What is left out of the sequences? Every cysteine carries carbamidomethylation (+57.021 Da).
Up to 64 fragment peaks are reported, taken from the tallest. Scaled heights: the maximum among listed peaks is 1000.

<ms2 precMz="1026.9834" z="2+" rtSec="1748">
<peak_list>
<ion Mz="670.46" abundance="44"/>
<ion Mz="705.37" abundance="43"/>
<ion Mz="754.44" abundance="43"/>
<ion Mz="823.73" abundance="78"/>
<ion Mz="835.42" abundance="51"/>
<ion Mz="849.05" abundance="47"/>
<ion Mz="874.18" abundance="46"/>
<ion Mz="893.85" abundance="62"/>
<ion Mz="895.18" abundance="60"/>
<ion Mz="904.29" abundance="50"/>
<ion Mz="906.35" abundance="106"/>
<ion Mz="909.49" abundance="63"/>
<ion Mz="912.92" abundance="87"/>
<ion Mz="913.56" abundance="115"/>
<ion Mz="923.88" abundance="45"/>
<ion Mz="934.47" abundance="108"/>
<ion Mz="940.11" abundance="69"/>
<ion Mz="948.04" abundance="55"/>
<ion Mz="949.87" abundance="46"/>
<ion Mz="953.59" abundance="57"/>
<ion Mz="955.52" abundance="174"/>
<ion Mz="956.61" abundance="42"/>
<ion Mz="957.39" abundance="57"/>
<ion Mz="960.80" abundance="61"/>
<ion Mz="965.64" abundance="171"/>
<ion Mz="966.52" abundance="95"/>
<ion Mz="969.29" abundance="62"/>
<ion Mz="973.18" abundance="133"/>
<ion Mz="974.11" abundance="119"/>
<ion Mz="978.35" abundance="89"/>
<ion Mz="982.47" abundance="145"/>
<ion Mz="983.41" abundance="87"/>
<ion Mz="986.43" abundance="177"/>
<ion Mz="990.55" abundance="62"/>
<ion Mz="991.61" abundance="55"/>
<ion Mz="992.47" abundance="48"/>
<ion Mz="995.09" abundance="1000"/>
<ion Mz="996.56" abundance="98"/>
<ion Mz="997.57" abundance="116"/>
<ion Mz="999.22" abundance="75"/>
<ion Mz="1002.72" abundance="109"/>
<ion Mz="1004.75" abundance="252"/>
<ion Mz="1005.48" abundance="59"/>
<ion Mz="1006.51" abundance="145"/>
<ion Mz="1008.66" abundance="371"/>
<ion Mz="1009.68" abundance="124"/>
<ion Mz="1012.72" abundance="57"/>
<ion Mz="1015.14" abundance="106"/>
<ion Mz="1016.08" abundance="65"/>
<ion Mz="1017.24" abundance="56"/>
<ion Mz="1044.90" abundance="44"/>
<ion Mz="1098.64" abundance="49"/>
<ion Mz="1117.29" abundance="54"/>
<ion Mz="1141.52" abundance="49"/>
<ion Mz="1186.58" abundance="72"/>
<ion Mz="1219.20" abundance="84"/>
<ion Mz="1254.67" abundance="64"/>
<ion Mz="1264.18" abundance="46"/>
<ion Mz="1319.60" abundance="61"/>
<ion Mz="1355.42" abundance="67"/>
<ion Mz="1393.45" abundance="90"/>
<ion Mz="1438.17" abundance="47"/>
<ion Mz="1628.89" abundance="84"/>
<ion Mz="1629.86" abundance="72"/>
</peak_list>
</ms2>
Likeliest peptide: AGINSVQELADKSEADMM[+15.9949]K
Conf.: uncertain, 50%
Other candidates: AGINSVQELADKSEADM[+15.9949]MK - uncertain, 45%
The fragments leave the site open.
Organism: Staphylococcus aureus
Peaks accounted for for the first candidate: 955.52 y8, 1141.52 y10, 1254.67 y11, 906.35 y16 2+, 670.46 b7, 1098.64 b11, 1628.89 b16, 965.64 b10-H2O, 956.61 y8 M+1, 966.52 b10-H2O M+1, 1629.86 b16 M+1

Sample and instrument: Sampled organism(s): Staphylococcus aureus. Recorded for this sample: genotype: wild type; treatment: albumin bait; extract: albumin pull-down. Digested with trypsin. Setup: LTQ Orbitrap Elite, CID. MS2 resolution: low (0.5 m/z tolerance).